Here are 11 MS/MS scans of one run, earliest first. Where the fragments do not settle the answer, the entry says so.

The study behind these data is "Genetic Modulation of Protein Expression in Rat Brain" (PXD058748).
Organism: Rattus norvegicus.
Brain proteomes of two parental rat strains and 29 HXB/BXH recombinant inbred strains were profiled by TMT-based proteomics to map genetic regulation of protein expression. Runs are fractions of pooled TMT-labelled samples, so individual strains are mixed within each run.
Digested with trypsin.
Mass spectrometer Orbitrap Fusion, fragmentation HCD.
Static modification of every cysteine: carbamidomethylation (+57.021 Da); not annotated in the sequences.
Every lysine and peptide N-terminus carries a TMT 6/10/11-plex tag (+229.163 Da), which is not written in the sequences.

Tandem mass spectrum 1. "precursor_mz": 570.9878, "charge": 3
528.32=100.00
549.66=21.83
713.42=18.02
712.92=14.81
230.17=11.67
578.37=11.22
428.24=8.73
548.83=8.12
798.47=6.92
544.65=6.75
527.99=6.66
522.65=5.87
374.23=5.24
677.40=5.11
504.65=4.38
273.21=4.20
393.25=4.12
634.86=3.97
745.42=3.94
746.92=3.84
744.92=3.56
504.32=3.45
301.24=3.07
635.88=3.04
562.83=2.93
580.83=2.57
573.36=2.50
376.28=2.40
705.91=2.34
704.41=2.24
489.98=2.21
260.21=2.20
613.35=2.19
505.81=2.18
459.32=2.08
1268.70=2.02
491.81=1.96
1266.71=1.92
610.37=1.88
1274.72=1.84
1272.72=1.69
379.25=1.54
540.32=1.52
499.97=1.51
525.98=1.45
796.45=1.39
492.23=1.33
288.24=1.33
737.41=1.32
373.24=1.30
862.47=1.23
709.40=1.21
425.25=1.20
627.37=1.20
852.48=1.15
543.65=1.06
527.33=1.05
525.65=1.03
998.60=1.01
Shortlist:
1. M[Oxidation]DKPQNM[Oxidation]K, 90%
Mods: oxidation on M1 and oxidation on M7; Theoretical neutral mass: 1709.9413 Da; Precursor error: +0.2 ppm; Protein match: Calcium-dependent secretion activator 1 (Cadps, Q62717); Protein positions: 514-521; Precursor neutral mass: 1709.942 Da; Order taken from the database: M1-D2, P4-M7
Labelled peaks:
mz,ion
376.28,y(1)
862.47,y(5)
610.37,y(6)^2+
492.23,b(2)
425.25,b(3)^2+
459.32,y(2)-CH4SO
573.36,y(3)-CH4SO
798.47,y(5)-CH4SO
578.37,y(6)-CH4SO^2+
428.24,b(2)-CH4SO
549.66,parent-CH4SO^3+
230.17,tag ion

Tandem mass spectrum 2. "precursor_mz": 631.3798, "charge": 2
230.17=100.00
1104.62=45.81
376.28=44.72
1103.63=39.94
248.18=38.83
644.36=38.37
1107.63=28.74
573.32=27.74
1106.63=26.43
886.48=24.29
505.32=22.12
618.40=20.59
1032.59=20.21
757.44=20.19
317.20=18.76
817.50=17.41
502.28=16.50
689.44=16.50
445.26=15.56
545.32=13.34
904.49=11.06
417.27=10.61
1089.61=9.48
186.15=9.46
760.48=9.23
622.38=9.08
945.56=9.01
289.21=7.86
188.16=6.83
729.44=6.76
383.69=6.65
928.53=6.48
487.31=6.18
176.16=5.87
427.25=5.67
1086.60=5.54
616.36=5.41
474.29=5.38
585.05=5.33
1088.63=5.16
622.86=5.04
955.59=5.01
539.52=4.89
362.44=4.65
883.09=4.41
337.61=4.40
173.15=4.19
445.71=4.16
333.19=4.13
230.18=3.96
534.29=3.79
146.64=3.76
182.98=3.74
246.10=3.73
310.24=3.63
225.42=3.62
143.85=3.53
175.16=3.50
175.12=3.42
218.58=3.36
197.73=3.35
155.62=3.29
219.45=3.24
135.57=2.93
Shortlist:
1. SQGAALEK, 99%
Mods: only the fixed ones; Theoretical neutral mass: 1260.7443 Da; Precursor error: +0.6 ppm; Protein match: Malate dehydrogenase, cytoplasmic (Mdh1, O88989); Protein positions: 111-118; Precursor neutral mass: 1260.745 Da; Order taken from the database: none
Labelled peaks:
mz,ion
376.28,y(1)
505.32,y(2)
618.40,y(3)
689.44,y(4)
760.48,y(5)
817.50,y(6)
945.56,y(7)
317.20,b(1)
445.26,b(2)
502.28,b(3)
573.32,b(4)
644.36,b(5)
757.44,b(6)
886.48,b(7)
487.31,y(2)-H2O
928.53,y(7)-NH3
427.25,b(2)-H2O
289.21,a(1)
417.27,a(2)
474.29,a(3)
545.32,a(4)
616.36,a(5)
729.44,a(6)
622.38,parent-H2O^2+
622.86,parent-NH3^2+
230.17,tag ion

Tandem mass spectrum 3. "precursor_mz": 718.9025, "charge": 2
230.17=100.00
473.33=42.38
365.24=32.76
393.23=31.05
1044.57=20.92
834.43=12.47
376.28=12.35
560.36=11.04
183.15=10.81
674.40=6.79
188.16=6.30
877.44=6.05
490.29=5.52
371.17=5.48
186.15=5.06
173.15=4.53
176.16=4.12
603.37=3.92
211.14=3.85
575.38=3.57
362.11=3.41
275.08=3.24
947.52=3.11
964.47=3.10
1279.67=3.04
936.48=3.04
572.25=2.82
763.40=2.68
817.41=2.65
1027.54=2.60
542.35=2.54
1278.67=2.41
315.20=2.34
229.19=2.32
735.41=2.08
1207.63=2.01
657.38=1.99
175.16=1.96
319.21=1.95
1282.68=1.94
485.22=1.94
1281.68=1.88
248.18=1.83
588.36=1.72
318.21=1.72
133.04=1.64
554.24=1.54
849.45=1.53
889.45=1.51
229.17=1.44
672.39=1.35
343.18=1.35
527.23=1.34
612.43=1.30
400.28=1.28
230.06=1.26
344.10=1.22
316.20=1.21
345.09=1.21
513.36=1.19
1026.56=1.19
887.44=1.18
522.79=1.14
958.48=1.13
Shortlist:
1. YPICNSPK, 99%
Mods: only the fixed ones; Theoretical neutral mass: 1435.7899 Da; Precursor error: +0.4 ppm; Protein match: Receptor-type tyrosine-protein phosphatase zeta (Ptprz1, Q62656); Protein positions: 53-60; Precursor neutral mass: 1435.790 Da; Order taken from the database: none
Labelled peaks:
mz,ion
376.28,y(1)
473.33,y(2)
560.36,y(3)
674.40,y(4)
834.43,y(5)
947.52,y(6)
1044.57,y(7)
522.79,y(7)^2+
393.23,b(1)
490.29,b(2)
603.37,b(3)
763.40,b(4)
877.44,b(5)
964.47,b(6)
542.35,y(3)-H2O
657.38,y(4)-NH3
817.41,y(5)-NH3
1026.56,y(7)-H2O
1027.54,y(7)-NH3
365.24,a(1)
575.38,a(3)
735.41,a(4)
849.45,a(5)
936.48,a(6)
183.15,internal PI-CO
211.14,internal PI
275.08,internal CN
344.10,internal CNS-H2O
362.11,internal CNS
371.17,internal PIC
485.22,internal PICN
572.25,internal PICNS
133.04,C(cam) immonium
230.17,tag ion

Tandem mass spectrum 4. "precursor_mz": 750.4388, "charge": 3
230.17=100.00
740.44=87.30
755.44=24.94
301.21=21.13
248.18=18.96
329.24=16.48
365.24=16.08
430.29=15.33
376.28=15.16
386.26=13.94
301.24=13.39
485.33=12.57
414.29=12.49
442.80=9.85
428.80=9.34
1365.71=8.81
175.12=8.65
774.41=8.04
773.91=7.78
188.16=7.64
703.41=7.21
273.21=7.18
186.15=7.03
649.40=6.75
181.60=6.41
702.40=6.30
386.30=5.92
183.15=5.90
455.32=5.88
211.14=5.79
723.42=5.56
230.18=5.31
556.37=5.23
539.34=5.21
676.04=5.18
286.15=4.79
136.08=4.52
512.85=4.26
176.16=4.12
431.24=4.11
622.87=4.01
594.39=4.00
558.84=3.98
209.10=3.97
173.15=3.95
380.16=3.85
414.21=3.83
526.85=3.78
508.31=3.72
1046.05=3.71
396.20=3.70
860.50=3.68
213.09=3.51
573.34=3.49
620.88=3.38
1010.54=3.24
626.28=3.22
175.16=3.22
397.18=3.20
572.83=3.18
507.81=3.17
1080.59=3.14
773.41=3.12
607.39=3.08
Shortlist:
1. VTPKPASTGPDPLVQQR, 99%
Mods: only the fixed ones; Theoretical neutral mass: 2248.2945 Da; Precursor error: +0.0 ppm; Protein match: Cyclin-dependent kinase 5 regulatory subunit 2 (Cdk5r2, F1M491); Protein positions: 83-99; Precursor neutral mass: 2248.295 Da; Order taken from the database: P3-K4, P5-A6, S7-T8, P10-D11, P12-L13
Labelled peaks:
mz,ion
175.12,y(1)
431.24,y(3)
740.44,y(6)
1365.71,y(13)
329.24,b(1)
430.29,b(2)
442.80,b(4)^2+
526.85,b(6)^2+
620.88,b(8)^2+
649.40,b(9)^2+
755.44,b(11)^2+
860.50,b(13)^2+
286.15,y(2)-NH3
414.21,y(3)-NH3
723.42,y(6)-NH3
301.24,a(1)
556.37,internal TPK
230.17,tag ion

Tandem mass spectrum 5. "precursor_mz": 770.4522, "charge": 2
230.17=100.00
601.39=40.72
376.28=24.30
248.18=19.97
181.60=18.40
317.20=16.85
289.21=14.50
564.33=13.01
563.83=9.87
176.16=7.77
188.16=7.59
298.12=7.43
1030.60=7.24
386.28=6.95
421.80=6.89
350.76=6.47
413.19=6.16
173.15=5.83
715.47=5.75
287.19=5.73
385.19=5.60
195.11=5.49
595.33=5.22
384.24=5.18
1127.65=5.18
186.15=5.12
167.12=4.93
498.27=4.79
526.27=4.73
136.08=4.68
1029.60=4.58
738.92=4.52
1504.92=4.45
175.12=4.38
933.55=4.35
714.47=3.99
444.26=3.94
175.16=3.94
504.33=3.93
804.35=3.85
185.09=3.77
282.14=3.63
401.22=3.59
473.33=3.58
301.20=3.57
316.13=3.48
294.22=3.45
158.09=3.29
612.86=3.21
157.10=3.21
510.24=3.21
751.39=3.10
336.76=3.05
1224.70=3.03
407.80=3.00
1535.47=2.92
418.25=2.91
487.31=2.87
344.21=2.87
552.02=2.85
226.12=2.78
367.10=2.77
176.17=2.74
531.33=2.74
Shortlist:
1. SPPPSMLPQK, 99%
Mods: only the fixed ones; Theoretical neutral mass: 1538.8896 Da; Precursor error: +0.1 ppm; Protein match: Receptor-type tyrosine-protein phosphatase zeta (Ptprz1, Q62656); Protein positions: 1506-1515; Precursor neutral mass: 1538.890 Da; Order taken from the database: P4-M6
Labelled peaks:
mz,ion
376.28,y(1)
504.33,y(2)
601.39,y(3)
714.47,y(4)
1029.60,y(7)
563.83,y(8)^2+
317.20,b(1)
487.31,y(2)-NH3
289.21,a(1)
282.14,internal PPS
298.12,internal PSM-H2O
316.13,internal PSM
413.19,internal PPSM
510.24,internal PPPSM
526.27,internal PPSML
230.17,tag ion
564.33,y(8)^2+ 13C

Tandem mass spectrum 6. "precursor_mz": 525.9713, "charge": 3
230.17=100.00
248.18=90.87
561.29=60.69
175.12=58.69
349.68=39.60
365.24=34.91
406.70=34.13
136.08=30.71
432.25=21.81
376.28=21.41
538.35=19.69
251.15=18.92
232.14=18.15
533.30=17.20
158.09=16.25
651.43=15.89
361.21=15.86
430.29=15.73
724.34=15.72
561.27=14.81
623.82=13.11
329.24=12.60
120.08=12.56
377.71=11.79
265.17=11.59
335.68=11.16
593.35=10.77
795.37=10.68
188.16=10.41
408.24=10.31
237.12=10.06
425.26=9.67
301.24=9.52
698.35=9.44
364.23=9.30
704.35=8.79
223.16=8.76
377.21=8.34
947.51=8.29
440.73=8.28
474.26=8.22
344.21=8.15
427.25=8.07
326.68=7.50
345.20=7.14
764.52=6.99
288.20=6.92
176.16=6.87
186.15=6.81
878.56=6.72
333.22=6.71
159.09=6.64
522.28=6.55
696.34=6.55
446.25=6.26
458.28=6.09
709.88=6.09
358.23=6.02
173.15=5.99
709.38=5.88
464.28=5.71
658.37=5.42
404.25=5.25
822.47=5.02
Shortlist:
1. MAEHNLLLHLR, 99%
Mods: only the fixed ones; Theoretical neutral mass: 1574.8918 Da; Precursor error: +0.2 ppm; Protein match: Endoribonuclease LACTB2 (Lactb2, Q561R9); Protein positions: 256-266; Precursor neutral mass: 1574.892 Da; Order taken from the database: none
Labelled peaks:
mz,ion
175.12,y(1)
288.20,y(2)
425.26,y(3)
538.35,y(4)
651.43,y(5)
764.52,y(6)
878.56,y(7)
361.21,b(1)
432.25,b(2)
561.29,b(3)
698.35,b(4)
349.68,b(4)^2+
406.70,b(5)^2+
158.09,y(1)-NH3
408.24,y(3)-NH3
795.37,b(5)-NH3
333.22,a(1)
404.25,a(2)
533.30,a(3)
364.23,internal LLH
230.17,tag ion

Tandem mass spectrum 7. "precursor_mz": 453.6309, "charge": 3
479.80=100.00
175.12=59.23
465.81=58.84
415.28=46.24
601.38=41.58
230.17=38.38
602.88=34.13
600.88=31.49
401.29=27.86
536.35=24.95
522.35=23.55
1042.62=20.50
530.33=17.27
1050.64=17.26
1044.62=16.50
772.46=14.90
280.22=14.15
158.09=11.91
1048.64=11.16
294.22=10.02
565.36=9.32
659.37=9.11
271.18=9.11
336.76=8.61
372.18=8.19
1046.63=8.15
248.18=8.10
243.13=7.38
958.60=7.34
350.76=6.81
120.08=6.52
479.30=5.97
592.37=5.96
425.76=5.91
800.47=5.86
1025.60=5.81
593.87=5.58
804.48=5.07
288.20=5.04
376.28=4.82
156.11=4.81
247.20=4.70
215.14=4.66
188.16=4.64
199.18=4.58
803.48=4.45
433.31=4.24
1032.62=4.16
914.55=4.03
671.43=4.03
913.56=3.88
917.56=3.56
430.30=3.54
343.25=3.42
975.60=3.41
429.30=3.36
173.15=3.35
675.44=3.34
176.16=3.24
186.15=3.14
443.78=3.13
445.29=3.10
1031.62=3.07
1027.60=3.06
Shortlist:
1. KLEELIR, 75%
2. KLEEIIR, 10%
3. KLEEILR, 10%
Mass alone cannot separate the I and L versions.
Precursor neutral mass: 1357.871 Da
Labelled peaks (best match):
mz,ion
175.12,y(1)
288.20,y(2)
401.29,y(3)
530.33,y(4)
659.37,y(5)
772.46,y(6)
294.22,b(1)^2+
350.76,b(2)^2+
415.28,b(3)^2+
958.60,b(4)
479.80,b(4)^2+
536.35,b(5)^2+
158.09,y(1)-NH3
271.18,y(2)-NH3
215.14,internal LE-CO
243.13,internal LE
372.18,internal LEE
230.17,tag ion

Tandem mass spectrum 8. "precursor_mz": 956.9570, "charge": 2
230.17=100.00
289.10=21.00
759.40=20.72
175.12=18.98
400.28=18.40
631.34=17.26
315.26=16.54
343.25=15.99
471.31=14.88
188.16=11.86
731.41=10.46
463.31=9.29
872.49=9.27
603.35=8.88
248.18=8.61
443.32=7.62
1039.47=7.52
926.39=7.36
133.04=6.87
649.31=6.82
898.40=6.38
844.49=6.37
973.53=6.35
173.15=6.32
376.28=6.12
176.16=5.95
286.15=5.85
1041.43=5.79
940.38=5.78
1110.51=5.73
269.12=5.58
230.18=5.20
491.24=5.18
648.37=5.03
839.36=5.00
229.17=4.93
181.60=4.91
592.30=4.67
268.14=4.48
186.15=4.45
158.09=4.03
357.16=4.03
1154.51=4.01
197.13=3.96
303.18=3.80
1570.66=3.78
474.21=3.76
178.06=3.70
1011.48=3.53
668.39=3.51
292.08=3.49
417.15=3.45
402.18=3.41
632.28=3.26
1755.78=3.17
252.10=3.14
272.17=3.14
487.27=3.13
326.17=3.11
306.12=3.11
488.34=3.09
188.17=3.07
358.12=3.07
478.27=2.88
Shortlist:
1. LGACQITMCGTGMQR, 99%
Mods: only the fixed ones; Theoretical neutral mass: 1911.8990 Da; Precursor error: +0.2 ppm; Precursor neutral mass: 1911.899 Da; Order taken from the database: M8-C9, G10-T11, G12-M13
Labelled peaks:
mz,ion
175.12,y(1)
303.18,y(2)
491.24,y(4)
649.31,y(6)
940.38,y(8)
1041.43,y(9)
1154.51,y(10)
1570.66,y(14)
343.25,b(1)
400.28,b(2)
471.31,b(3)
631.34,b(4)
759.40,b(5)
872.49,b(6)
973.53,b(7)
158.09,y(1)-NH3
286.15,y(2)-NH3
474.21,y(4)-NH3
632.28,y(6)-NH3
315.26,a(1)
443.32,a(3)
603.35,a(4)
731.41,a(5)
844.49,a(6)
289.10,internal GAC
402.18,internal CQI
417.15,internal GACQ
133.04,C(cam) immonium
230.17,tag ion
Likely also present: TTCSCSLAVQLSK/2 at m/z 957.02, with y(1) 376.28, y(2) 463.31, b(3) 592.30, b(5) 839.36, b(6) 926.39, b(7) 1039.47, b(8) 1110.51

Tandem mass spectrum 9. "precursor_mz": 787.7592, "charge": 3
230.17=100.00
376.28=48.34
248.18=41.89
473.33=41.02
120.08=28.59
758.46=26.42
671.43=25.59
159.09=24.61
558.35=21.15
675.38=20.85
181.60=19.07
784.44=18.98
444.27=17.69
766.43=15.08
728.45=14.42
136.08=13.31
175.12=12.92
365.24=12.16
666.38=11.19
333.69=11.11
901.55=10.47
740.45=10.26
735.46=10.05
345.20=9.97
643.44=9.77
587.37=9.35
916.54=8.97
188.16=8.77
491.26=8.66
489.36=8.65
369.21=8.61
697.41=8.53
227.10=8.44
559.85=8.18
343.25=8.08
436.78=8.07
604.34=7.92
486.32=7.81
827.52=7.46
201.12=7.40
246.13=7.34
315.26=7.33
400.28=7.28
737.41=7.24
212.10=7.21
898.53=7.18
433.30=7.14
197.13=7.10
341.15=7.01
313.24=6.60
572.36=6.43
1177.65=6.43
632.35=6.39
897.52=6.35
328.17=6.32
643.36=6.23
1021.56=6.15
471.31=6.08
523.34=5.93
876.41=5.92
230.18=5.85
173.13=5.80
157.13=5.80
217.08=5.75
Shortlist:
1. GLGTLSWTDDGQLLALSTQR, 90%
Mods: only the fixed ones; Theoretical neutral mass: 2360.2539 Da; Precursor error: +0.8 ppm; Precursor neutral mass: 2360.256 Da; Order taken from the database: G1-L2, G3-T4, W7-Q12, S17-Q19
Labelled peaks:
mz,ion
175.12,y(1)
491.26,y(4)
604.34,y(5)
675.38,y(6)
901.55,y(8)
400.28,b(2)
558.35,b(4)
671.43,b(5)
758.46,b(6)
740.45,b(6)-H2O
643.44,a(5)
159.09,W immonium
230.17,tag ion

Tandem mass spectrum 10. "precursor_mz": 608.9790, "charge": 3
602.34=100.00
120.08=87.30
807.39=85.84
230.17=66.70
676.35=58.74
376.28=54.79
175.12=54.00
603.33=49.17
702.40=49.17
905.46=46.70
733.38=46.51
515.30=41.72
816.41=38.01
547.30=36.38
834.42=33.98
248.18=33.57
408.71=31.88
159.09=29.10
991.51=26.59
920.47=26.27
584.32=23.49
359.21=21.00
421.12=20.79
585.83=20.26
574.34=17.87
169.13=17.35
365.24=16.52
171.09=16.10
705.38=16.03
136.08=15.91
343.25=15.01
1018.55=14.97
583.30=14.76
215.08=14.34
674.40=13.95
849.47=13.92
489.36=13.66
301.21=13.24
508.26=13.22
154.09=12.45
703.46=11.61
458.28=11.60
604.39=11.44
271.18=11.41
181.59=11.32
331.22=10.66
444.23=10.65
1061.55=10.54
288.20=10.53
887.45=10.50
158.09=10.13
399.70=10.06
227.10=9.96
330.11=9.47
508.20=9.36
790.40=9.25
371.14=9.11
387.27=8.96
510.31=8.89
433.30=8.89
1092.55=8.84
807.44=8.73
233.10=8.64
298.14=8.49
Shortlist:
1. EVGSMTALMECVLR, 99%
Mods: only the fixed ones; Theoretical neutral mass: 1823.9147 Da; Precursor error: +0.3 ppm; Protein match: APC regulator of WNT signaling pathway 2 (Apc2, A0ABK0LAD0); Protein positions: 635-648; Precursor neutral mass: 1823.915 Da; Order taken from the database: none
Labelled peaks:
mz,ion
175.12,y(1)
288.20,y(2)
387.27,y(3)
547.30,y(4)
676.35,y(5)
807.39,y(6)
920.47,y(7)
991.51,y(8)
1092.55,y(9)
359.21,b(1)
458.28,b(2)
515.30,b(3)
602.34,b(4)
733.38,b(5)
834.42,b(6)
905.46,b(7)
1018.55,b(8)
158.09,y(1)-NH3
271.18,y(2)-NH3
584.32,b(4)-H2O
816.41,b(6)-H2O
887.45,b(7)-H2O
331.22,a(1)
574.34,a(4)
705.38,a(5)
215.08,internal MT-H2O
233.10,internal MT
421.12,internal MEC
230.17,tag ion

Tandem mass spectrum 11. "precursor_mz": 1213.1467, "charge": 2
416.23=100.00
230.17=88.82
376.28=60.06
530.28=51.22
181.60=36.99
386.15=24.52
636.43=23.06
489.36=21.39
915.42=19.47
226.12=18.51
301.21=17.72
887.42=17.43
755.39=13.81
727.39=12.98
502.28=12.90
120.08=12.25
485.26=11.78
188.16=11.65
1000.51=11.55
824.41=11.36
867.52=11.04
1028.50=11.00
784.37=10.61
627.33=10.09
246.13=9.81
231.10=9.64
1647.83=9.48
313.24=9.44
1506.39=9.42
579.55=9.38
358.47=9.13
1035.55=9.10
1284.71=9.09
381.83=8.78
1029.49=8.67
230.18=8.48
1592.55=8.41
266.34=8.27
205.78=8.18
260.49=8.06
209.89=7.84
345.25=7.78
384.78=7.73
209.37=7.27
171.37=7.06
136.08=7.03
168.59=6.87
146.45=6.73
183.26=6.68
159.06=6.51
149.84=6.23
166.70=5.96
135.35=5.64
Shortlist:
1. ADNPQCLLGDFVTEFLK, 99%
Mods: only the fixed ones; Theoretical neutral mass: 2424.2765 Da; Precursor error: +1.0 ppm; Precursor neutral mass: 2424.279 Da; Order taken from the database: G9-E14
Labelled peaks:
mz,ion
376.28,y(1)
489.36,y(2)
636.43,y(3)
1284.71,y(9)
301.21,b(1)
416.23,b(2)
530.28,b(3)
627.33,b(4)
755.39,b(5)
915.42,b(6)
1028.50,b(7)
502.28,a(3)
727.39,a(5)
887.42,a(6)
1000.51,a(7)
226.12,internal PQ
231.10,internal TE
386.15,internal PQC
120.08,F immonium
230.17,tag ion